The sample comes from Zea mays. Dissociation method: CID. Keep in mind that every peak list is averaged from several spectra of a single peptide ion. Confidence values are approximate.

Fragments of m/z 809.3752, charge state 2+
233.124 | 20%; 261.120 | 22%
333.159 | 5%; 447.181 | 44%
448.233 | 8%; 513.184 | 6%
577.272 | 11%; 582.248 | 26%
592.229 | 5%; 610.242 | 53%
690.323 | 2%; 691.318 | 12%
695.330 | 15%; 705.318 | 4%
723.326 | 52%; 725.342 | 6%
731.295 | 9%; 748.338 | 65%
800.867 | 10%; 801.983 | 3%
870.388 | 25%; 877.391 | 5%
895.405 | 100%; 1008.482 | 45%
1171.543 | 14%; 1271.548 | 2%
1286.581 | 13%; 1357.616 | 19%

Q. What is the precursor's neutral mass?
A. Computed: 1616.736 Da. Method: (m/z − 1.00728) × 2.

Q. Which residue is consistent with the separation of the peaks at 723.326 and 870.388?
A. Gap 147.062: phenylalanine (F), residue mass 147.068.

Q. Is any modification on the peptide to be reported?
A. No modifications to list.

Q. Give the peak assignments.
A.
233.12	a2
261.12	b2
447.18	b4
448.23	y4
513.18	int YADY
577.27	y5
582.25	a5
592.23	b5-H2O
610.24	b5
691.32	y6
695.33	a6
705.32	b6-H2O
723.33	b6
748.34	y7
800.87	precursor-NH3++
870.39	b7
877.39	y8-H2O
895.41	y8
1008.48	y9
1171.54	y10
1271.55	b11
1286.58	y11
1357.62	y12

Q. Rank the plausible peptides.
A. PYADYIFGNETEAK, probability 0.99

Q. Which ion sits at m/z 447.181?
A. At m/z 447.181 the ion is b4, which denotes the first 4 residues (PYAD), charge 1+.